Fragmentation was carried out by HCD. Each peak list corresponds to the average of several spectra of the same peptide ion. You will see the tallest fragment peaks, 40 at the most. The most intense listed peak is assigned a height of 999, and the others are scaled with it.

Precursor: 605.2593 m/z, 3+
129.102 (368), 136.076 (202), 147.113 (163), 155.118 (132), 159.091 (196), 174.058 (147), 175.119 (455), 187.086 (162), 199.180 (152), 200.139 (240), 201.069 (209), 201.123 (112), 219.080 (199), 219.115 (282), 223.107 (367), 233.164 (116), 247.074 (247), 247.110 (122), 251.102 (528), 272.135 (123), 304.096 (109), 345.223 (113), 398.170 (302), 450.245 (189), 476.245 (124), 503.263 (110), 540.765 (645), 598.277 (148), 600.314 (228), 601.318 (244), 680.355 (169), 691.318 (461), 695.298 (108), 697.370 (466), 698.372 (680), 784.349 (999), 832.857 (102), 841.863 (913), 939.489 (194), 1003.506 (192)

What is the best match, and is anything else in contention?
MDGEWDERDMVGFAR
Match probability: 99%

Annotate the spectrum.
| m/z | ion |
|---|---|
| 159.091 | immonium W |
| 175.119 | y1 |
| 219.080 | a2 |
| 219.115 | FA internal |
| 247.074 | b2 |
| 272.135 | RD internal |
| 304.096 | b3 |
| 450.245 | y4 |
| 476.245 | y8 2+ |
| 540.765 | y9 2+ |
| 598.277 | y10 2+ |
| 680.355 | y6 |
| 691.318 | y11 2+ |
| 784.349 | y13 2+ |
| 832.857 | y14-H2O 2+ |
| 841.863 | y14 2+ |